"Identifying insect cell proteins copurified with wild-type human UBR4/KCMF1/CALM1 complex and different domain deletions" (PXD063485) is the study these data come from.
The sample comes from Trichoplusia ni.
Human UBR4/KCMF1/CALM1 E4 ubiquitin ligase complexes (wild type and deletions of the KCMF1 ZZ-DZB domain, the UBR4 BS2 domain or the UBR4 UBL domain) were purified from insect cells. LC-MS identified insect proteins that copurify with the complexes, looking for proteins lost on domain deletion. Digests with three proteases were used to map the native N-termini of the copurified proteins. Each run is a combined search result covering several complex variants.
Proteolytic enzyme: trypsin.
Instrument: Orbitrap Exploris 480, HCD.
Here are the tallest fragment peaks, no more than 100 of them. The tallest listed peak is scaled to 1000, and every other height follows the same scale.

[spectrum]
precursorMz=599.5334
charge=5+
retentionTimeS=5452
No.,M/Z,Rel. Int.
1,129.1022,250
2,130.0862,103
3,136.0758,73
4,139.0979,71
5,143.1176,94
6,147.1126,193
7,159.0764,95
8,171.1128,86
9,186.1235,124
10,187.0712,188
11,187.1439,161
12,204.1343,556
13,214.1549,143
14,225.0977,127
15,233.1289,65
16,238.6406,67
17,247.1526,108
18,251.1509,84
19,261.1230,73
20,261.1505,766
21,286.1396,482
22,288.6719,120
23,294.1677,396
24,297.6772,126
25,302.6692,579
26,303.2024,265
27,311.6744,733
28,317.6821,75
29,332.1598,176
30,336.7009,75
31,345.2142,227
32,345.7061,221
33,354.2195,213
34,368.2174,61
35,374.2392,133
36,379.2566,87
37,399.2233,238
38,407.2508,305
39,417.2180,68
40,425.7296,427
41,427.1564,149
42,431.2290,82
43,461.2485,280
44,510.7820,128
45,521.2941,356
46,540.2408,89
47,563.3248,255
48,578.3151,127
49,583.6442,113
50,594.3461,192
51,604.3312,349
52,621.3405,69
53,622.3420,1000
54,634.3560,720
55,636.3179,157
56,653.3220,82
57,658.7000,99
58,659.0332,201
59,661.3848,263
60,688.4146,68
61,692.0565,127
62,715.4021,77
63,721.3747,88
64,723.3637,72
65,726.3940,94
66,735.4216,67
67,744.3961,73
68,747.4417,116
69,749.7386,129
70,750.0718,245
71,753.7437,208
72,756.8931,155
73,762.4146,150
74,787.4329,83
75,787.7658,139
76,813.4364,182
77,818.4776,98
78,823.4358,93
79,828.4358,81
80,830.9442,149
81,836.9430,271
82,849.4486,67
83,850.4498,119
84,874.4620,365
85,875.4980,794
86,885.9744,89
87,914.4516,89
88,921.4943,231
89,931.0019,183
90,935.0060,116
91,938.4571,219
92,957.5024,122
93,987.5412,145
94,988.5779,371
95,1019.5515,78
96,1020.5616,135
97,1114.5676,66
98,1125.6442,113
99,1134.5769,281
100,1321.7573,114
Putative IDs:
1. RHINTIDAVLISHSDPVHLGALPYAVGK (99%)
Mods: none
Elemental formula: C135H217N39O38
Mass error: +2.0 ppm
Bonds covered: 23 of 27
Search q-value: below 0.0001
Neutral mass: 2992.631 Da
Residues whose order the peaks leave open: R1-H2, S14-D15, P16-V17, P23-Y24
Peak annotations:
mz,ion
129.1022,y1-H2O+
130.0862,y1-NH3+
136.0758,imm. Y
143.1176,int. AV-CO
147.1126,y1+
159.0764,int. DA-CO
171.1128,int. AV
186.1235,y2-H2O+
187.0712,int. DA
204.1343,y2+
225.0977,int. SH
233.1289,int. PY-CO
251.1509,int. HI
261.1230,int. PY
261.1505,b4++
286.1396,int. DAV
294.1677,b2+
302.6692,b5-H2O++
303.2024,y3+
311.6744,b5++
317.6821,y6++
332.1598,int. PYA
368.2174,b6++
374.2392,y4+
379.2566,a3+
399.2233,int. IDAV
407.2508,b3+
417.2180,b7-NH3++
425.7296,b7++
427.1564,int. SHSD
431.2290,int. PYAV
461.2485,b8++
510.7820,b9++
521.2941,b4+
563.3248,y11++
594.3461,a5+
604.3312,b5-H2O+
622.3420,b5+
634.3560,y6+
658.7000,y19+++
659.0332,y19+++ isotope
661.3848,y13++
715.4021,y21+++
735.4216,b6+
747.4417,y7+
749.7386,b21+++
750.0718,b21+++ isotope
753.7437,y22+++
762.4146,y15++
787.4329,b22+++
787.7658,b22+++ isotope
818.4776,y8+
828.4358,b15-NH3++
830.9442,y16++
836.9430,b15++
850.4498,b7+
874.4620,y17++
875.4980,y9+
921.4943,b8+
931.0019,y18++
935.0060,b17++
987.5412,y19++
988.5779,y10+
1020.5616,b9+
1125.6442,y11+
1321.7573,y13+